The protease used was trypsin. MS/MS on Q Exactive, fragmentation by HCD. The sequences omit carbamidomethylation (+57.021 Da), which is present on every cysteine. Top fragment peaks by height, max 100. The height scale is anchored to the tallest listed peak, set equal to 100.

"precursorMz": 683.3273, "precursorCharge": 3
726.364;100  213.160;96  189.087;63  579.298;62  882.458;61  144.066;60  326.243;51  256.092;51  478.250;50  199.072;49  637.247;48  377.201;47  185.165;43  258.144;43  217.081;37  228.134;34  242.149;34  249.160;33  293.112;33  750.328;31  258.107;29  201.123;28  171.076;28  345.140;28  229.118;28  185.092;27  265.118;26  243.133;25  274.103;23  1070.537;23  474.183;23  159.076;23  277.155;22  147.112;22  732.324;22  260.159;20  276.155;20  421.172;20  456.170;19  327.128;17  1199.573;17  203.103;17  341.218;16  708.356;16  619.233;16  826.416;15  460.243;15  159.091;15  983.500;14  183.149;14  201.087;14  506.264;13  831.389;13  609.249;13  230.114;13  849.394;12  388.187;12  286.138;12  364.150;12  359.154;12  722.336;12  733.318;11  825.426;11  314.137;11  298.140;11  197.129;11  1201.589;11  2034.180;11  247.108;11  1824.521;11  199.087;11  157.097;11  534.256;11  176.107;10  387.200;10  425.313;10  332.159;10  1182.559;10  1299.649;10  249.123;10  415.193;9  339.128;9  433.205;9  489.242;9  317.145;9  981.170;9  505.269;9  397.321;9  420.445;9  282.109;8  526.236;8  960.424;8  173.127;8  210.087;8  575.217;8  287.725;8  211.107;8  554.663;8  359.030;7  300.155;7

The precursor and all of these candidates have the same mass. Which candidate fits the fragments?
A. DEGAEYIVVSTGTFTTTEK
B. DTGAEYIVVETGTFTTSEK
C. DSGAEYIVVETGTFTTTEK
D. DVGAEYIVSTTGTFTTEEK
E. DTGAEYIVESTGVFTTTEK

E, DTGAEYIVESTGVFTTTEK. Matches among the b and y ions: 6 for A, 10 for B, 6 for C, 3 for D and 18 for E.

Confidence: confident, 99%
Peaks accounted for:
ion	m/z
y_1	147.11
internal GV	157.10
internal TG	159.08
internal TT-H2O	185.09
internal IV-CO	185.17
a_2	189.09
b_2-H2O	199.07
internal AE	201.09
internal VE-CO	201.12
internal TT	203.10
internal VE-H2O	211.11
internal IV	213.16
b_2	217.08
internal VE	229.12
internal TGA	230.11
internal FT	249.12
internal YI-CO	249.16
b_3-H2O	256.09
internal GAE	258.11
y_2-H2O	258.14
internal EY-CO	265.12
b_3	274.10
y_2	276.16
internal YI	277.16
internal EY	293.11
a_4	317.15
b_4-H2O	327.13
b_4	345.14
internal TGAE	359.15
internal AEY	364.15
y_3	377.20
internal GAEY	421.17
b_5-H2O	456.17
y_4-H2O	460.24
b_5	474.18
y_4	478.25
y_5	579.30
a_6	609.25
b_6-H2O	619.23
b_6	637.25
y_6-H2O	708.36
a_7	722.34
y_6	726.36
b_7-H2O	732.32
b_7	750.33
y_7	825.43
b_8-H2O	831.39
b_8	849.39
y_8	882.46
b_9-H2O	960.42
y_9	983.50
y_10	1070.54
y_11-NH3	1182.56
y_11	1199.57